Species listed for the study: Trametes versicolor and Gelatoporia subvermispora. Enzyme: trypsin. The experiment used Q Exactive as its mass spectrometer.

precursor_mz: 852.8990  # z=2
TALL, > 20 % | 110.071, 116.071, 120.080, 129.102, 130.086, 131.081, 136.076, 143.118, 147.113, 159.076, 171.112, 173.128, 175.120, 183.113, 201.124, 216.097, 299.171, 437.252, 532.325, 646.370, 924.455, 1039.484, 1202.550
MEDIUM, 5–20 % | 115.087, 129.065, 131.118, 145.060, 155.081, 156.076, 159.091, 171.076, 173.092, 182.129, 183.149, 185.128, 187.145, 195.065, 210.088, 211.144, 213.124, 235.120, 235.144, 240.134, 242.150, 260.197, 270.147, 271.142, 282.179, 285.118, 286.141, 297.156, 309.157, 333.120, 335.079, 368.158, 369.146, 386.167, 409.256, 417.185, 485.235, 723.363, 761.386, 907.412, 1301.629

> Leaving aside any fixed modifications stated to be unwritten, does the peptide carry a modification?
Yes (deamidation on N8).

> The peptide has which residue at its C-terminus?
Arginine, i.e. R.

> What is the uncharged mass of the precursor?
Result 1703.783 Da; calc: (m/z − 1.00728) × 2.

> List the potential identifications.
SAGSTVYN(deam)YDNPIFR (99%)

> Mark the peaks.
120.08: Imm-F
131.08: a2
136.08: Imm-Y
159.08: b2
175.12: y1
216.10: b3
285.12: b4-H2O
386.17: b5-H2O
485.24: b6-H2O
532.33: y4
646.37: y5
761.39: y6
924.46: y7
1039.48: y8
1202.55: y9
1301.63: y10